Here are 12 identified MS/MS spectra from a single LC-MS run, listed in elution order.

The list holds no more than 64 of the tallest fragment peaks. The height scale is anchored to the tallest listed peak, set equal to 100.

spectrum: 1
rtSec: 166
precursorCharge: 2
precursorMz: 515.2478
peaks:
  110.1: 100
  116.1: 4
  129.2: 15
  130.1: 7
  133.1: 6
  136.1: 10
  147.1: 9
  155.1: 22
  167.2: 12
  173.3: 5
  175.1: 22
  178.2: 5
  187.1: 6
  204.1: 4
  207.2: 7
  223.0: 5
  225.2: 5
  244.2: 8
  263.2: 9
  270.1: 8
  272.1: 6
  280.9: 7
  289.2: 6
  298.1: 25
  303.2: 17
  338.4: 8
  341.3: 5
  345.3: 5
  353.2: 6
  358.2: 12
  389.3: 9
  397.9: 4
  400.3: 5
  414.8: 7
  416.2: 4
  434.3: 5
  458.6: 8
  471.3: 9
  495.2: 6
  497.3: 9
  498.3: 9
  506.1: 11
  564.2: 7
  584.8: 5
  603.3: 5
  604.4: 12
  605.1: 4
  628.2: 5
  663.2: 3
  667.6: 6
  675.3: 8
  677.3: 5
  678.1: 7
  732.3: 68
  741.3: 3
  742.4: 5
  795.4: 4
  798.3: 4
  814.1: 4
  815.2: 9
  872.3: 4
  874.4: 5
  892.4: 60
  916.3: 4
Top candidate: HC[Carbamidomethyl]GATSAGLR (secure)
Explained peaks: 175.1 (y1), 270.1 (a2 or y2-H2O), 298.1 (b2), 345.3 (y3), 416.2 (y4), 506.1 (precursor-H2O(2+)), 604.4 (y6), 675.3 (y7), 732.3 (y8), 742.4 (b8), 874.4 (y9-H2O), 892.4 (y9)

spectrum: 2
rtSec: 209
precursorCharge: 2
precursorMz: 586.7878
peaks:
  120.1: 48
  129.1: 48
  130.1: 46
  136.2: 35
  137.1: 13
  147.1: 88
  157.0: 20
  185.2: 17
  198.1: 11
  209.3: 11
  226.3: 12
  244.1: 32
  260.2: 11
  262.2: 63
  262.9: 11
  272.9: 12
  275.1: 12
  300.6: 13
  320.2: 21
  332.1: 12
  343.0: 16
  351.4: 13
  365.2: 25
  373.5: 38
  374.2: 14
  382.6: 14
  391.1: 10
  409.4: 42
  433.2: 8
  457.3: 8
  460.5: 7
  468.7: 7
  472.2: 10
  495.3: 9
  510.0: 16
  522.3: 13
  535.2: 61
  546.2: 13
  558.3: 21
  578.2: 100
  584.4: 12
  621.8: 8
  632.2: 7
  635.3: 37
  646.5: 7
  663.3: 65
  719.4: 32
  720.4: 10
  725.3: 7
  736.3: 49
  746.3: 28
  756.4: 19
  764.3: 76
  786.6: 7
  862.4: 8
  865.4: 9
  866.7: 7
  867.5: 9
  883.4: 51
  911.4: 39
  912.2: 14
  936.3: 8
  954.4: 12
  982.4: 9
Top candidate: RYTNQTFDK (secure)
Explained peaks: 120.1 (F immonium), 129.1 (a1), 136.2 (Y immonium), 147.1 (y1), 244.1 (y2-H2O), 262.2 (y2), 320.2 (b2), 332.1 (b5(2+)), 409.4 (y3), 535.2 (b4), 646.5 (b5-NH3), 663.3 (b5), 746.3 (b6-H2O), 764.3 (b6), 911.4 (b7), 912.2 (b7 iso1)

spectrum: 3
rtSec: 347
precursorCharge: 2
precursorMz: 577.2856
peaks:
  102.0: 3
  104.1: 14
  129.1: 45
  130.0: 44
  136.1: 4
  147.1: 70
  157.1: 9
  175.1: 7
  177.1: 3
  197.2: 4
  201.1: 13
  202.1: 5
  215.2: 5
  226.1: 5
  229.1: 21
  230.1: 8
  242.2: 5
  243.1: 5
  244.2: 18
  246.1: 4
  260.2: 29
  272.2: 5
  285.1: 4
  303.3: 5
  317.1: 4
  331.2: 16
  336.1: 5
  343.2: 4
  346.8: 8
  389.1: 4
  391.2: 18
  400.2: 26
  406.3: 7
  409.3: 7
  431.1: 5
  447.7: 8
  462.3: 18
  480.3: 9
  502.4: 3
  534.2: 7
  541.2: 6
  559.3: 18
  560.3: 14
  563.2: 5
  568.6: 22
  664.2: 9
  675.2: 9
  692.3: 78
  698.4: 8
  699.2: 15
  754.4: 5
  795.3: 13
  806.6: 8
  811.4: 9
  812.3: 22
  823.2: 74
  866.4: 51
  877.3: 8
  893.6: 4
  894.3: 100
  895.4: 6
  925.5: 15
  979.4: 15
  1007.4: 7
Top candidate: RQDYEMALK (secure)
Explained peaks: 104.1 (M immonium), 129.1 (a1), 136.1 (Y immonium), 147.1 (y1), 242.2 (y2-H2O), 260.2 (y2), 285.1 (b2), 331.2 (y3), 346.8 (b5(2+)), 400.2 (b3), 462.3 (y4), 563.2 (b4), 675.2 (b5-NH3), 692.3 (b5), 754.4 (y6), 795.3 (a6), 823.2 (b6), 866.4 (a7), 877.3 (b7-NH3), 894.3 (b7), 895.4 (b7 iso1), 979.4 (y8-H2O or a8), 1007.4 (b8)

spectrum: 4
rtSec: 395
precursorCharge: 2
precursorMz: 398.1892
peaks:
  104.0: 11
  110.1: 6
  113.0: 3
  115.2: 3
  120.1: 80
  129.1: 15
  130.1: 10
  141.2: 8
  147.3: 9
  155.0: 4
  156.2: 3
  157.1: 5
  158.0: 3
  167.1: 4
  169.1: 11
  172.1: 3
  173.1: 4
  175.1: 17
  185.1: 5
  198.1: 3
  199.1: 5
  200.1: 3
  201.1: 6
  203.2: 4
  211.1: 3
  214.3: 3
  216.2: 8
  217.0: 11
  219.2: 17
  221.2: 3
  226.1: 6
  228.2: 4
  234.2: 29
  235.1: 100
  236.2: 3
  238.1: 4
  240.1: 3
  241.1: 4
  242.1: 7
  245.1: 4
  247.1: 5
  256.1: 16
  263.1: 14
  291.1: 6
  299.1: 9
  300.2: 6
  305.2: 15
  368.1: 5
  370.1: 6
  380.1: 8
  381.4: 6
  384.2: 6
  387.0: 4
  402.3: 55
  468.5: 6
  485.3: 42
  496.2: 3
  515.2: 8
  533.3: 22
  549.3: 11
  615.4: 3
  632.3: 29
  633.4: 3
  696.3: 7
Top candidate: DFMPASK (secure)
Explained peaks: 104.0 (M immonium), 120.1 (F immonium), 129.1 (y1-H2O), 147.3 (y1), 216.2 (y2-H2O), 234.2 (y2), 235.1 (a2), 245.1 (b2-H2O), 263.1 (b2), 305.2 (y3), 384.2 (y4-H2O), 402.3 (y4), 515.2 (y5-H2O), 533.3 (y5)

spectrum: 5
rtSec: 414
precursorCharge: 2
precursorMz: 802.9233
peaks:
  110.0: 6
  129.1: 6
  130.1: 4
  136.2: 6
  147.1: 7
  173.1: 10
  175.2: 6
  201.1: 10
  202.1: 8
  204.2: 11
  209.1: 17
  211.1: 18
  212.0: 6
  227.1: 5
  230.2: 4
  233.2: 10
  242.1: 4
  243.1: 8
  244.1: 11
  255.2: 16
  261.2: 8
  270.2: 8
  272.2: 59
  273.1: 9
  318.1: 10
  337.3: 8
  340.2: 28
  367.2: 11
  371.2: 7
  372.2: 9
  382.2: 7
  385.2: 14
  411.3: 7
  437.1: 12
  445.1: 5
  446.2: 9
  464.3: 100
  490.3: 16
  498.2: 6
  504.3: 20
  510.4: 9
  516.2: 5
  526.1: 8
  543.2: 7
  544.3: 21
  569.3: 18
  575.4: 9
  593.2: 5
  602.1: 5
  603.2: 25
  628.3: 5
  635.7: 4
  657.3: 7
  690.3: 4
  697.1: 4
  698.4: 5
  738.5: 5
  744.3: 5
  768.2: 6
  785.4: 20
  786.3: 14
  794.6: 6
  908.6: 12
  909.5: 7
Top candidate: LRDGPSAPLEAPEPR (secure)
Explained peaks: 175.2 (y1), 242.1 (a2), 255.2 (y2-NH3), 270.2 (b2), 272.2 (y2), 367.2 (b3-H2O), 385.2 (b3), 490.3 (y9(2+)), 498.2 (y4), 569.3 (y5), 698.4 (y6), 908.6 (y8), 909.5 (y8 iso1)

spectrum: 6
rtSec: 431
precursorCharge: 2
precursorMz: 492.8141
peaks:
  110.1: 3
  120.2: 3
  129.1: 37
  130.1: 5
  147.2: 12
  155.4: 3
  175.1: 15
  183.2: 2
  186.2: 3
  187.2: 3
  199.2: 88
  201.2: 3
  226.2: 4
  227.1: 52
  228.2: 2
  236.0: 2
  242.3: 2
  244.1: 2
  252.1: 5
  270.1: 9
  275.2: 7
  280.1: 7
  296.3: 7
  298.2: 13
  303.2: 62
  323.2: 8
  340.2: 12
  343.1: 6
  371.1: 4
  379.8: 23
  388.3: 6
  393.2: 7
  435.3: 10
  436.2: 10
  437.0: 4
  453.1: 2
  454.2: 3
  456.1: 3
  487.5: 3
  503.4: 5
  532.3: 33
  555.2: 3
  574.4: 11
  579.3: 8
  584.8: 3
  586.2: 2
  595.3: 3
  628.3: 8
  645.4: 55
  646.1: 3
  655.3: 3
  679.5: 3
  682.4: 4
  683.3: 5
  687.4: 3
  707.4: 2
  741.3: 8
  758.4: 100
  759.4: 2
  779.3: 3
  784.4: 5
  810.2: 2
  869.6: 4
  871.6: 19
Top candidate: LLLLNDKR (secure)
Explained peaks: 175.1 (y1), 199.2 (a2), 227.1 (b2), 303.2 (y2), 323.2 (y5(2+)), 340.2 (b3), 379.8 (y6(2+)), 435.3 (b4-H2O), 532.3 (y4), 628.3 (y5-NH3), 645.4 (y5), 682.4 (b6), 758.4 (y6), 759.4 (y6 iso1), 871.6 (y7)

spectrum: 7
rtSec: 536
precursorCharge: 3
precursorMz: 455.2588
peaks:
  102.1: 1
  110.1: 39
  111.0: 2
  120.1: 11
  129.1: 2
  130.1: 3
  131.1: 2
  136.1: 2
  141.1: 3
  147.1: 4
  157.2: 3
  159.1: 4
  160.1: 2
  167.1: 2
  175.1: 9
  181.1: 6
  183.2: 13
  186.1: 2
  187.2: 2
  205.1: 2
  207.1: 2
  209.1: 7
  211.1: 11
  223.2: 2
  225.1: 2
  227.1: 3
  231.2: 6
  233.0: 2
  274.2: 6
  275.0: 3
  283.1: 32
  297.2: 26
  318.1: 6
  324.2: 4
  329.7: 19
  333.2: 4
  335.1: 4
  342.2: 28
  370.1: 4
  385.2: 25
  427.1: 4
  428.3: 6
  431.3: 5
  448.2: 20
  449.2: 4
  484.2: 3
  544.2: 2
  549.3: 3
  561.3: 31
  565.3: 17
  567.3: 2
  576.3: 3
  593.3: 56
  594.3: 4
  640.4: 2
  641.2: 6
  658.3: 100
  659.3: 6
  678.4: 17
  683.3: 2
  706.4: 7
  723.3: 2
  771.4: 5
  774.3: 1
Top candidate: RLDAHLPLLC[Carbamidomethyl]R (secure)
Explained peaks: 110.1 (H immonium), 129.1 (a1), 175.1 (y1), 297.2 (b5(2+)), 318.1 (y2-NH3), 329.7 (y5(2+)), 335.1 (y2), 385.2 (b3), 448.2 (y3), 449.2 (y3 iso1), 544.2 (y4-NH3), 561.3 (y4), 565.3 (a5), 576.3 (b5-NH3), 593.3 (b5), 594.3 (b5 iso1), 658.3 (y5), 659.3 (y5 iso1), 678.4 (a6), 706.4 (b6), 771.4 (y6)

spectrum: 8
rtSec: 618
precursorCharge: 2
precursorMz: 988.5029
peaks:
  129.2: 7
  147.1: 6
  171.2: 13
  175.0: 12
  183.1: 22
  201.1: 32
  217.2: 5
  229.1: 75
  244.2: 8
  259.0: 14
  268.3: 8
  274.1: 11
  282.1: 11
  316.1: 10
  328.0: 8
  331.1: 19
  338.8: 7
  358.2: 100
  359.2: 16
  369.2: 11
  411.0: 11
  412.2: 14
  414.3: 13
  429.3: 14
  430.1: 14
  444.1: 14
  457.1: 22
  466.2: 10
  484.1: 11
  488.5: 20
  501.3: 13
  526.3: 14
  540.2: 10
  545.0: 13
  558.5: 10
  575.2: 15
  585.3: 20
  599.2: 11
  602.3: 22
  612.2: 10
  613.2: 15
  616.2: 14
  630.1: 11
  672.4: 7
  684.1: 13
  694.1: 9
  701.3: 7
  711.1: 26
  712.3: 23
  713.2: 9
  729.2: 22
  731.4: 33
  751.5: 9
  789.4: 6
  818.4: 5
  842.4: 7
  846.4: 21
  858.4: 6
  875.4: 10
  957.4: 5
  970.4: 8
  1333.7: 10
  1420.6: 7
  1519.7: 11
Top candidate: VEEVVSLMNEDEKTVVR (secure)
Explained peaks: 175.0 (y1), 201.1 (a2), 229.1 (b2), 274.1 (y2), 358.2 (b3), 359.2 (b3 iso1), 429.3 (a4), 457.1 (b4), 488.5 (y8(2+)), 585.3 (y5-NH3), 602.3 (y5), 711.1 (y12(2+)), 731.4 (y6), 846.4 (y7), 957.4 (y8-H2O), 1333.7 (y11), 1420.6 (y12), 1519.7 (y13)

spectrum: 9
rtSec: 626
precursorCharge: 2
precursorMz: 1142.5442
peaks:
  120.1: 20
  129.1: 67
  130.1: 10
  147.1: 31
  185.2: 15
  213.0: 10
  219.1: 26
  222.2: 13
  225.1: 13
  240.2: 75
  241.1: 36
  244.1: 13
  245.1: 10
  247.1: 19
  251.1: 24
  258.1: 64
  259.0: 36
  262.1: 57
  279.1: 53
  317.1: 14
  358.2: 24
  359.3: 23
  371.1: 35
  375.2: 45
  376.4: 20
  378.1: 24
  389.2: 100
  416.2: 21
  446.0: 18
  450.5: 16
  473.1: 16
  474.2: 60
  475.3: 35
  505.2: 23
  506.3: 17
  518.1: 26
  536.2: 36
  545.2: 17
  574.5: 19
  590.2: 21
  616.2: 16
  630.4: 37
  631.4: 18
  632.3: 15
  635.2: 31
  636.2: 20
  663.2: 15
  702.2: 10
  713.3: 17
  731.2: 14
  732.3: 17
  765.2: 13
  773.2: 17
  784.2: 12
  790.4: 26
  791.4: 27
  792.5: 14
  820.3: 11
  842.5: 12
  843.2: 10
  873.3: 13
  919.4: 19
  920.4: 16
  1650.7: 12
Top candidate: EKMFVEEVSTGQEC[Carbamidomethyl]GVVLDK (secure)
Explained peaks: 120.1 (F immonium), 129.1 (y1-H2O), 147.1 (y1), 240.2 (b2-H2O), 244.1 (y2-H2O), 258.1 (b2), 262.1 (y2), 358.2 (y3-NH3), 371.1 (b3-H2O), 375.2 (y3), 389.2 (b3), 474.2 (y4), 536.2 (b4), 630.4 (y6), 631.4 (y6 iso1), 635.2 (b5), 790.4 (y7), 919.4 (y8)

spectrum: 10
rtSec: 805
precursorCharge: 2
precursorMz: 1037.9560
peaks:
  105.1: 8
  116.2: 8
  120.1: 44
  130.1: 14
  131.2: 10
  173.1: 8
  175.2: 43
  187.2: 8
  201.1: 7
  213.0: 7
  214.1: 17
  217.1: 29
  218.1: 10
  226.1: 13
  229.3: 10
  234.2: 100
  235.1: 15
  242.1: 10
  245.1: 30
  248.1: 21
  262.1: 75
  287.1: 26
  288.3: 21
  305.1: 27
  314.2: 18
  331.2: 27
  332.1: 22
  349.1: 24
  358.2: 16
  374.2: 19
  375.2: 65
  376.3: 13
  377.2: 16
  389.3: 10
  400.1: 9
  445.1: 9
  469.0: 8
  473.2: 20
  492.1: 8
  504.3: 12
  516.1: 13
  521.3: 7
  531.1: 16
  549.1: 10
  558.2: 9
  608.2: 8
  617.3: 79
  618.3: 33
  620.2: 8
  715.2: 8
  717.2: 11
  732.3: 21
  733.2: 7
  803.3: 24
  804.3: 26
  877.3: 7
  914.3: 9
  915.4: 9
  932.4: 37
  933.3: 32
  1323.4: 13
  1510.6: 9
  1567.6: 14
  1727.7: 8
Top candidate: NFSC[Carbamidomethyl]GSVEFDEADLESLR (secure)
Explained peaks: 120.1 (F immonium), 175.2 (y1), 234.2 (a2), 245.1 (b2-NH3), 262.1 (b2), 331.2 (b3-H2O), 349.1 (b3), 358.2 (y3-NH3), 375.2 (y3), 376.3 (y3 iso1), 492.1 (b4-NH3), 504.3 (y4), 549.1 (b5-NH3), 617.3 (y5), 618.3 (y5 iso1), 715.2 (y6-NH3), 732.3 (y6), 733.2 (y6 iso1), 803.3 (y7), 914.3 (y8-H2O), 932.4 (y8), 1323.4 (y11)

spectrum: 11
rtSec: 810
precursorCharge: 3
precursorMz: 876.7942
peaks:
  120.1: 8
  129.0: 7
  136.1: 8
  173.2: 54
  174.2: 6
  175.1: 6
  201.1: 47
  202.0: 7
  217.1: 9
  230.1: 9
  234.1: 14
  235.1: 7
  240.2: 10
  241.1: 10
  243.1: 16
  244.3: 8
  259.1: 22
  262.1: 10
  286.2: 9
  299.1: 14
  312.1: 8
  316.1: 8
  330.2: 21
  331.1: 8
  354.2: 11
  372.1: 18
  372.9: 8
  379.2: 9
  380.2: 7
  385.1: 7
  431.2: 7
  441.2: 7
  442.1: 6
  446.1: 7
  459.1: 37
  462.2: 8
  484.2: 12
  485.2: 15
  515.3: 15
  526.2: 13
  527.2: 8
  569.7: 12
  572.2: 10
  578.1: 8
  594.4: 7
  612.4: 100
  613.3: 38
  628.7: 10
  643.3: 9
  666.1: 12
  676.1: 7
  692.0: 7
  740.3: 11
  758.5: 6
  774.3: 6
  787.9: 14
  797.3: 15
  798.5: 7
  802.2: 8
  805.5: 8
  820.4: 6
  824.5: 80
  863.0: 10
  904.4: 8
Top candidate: SLEEIMALNFNQTPAATGKPPALSK (secure)
Explained peaks: 120.1 (F immonium), 129.0 (y1-H2O), 173.2 (a2), 201.1 (b2), 217.1 (y2-NH3), 234.1 (y2), 312.1 (b3-H2O), 330.2 (b3 or y3-NH3), 431.2 (a4), 441.2 (b4-H2O), 459.1 (b4), 515.3 (y5), 569.7 (y12(2+)), 572.2 (b5), 594.4 (y6-H2O), 612.4 (y6), 613.3 (y6 iso1), 740.3 (y7), 774.3 (b7), 797.3 (y8), 798.5 (y8 iso1), 805.5 (y16-H2O(2+))

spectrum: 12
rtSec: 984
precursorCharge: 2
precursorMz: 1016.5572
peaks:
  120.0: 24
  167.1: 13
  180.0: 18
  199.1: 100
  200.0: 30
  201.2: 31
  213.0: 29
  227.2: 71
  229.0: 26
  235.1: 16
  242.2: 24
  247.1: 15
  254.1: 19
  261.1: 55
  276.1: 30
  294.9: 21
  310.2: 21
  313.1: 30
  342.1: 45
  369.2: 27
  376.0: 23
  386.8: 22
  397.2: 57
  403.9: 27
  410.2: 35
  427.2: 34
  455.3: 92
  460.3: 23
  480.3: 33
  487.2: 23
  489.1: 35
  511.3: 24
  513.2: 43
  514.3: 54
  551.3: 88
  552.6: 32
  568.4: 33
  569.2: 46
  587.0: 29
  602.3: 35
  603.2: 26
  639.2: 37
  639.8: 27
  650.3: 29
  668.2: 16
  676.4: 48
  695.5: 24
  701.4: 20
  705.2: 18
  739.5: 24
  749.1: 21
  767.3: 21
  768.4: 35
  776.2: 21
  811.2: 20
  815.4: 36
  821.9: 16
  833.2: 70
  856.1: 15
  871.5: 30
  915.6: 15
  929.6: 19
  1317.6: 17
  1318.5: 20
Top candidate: LLLDIM[Oxidation]PGLETAVVFQEK (secure)
Explained peaks: 120.0 (F immonium), 199.1 (a2), 227.2 (b2), 276.1 (y2), 455.3 (b4), 551.3 (y4), 568.4 (b5), 650.3 (y5), 1317.6 (y12)

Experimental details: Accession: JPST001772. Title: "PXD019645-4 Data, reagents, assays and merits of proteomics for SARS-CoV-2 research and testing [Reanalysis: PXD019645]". Cleaved with trypsin. The mass spectrometer used for acquisition was Orbitrap Fusion Lumos. MS2 resolution: low (0.5 m/z tolerance).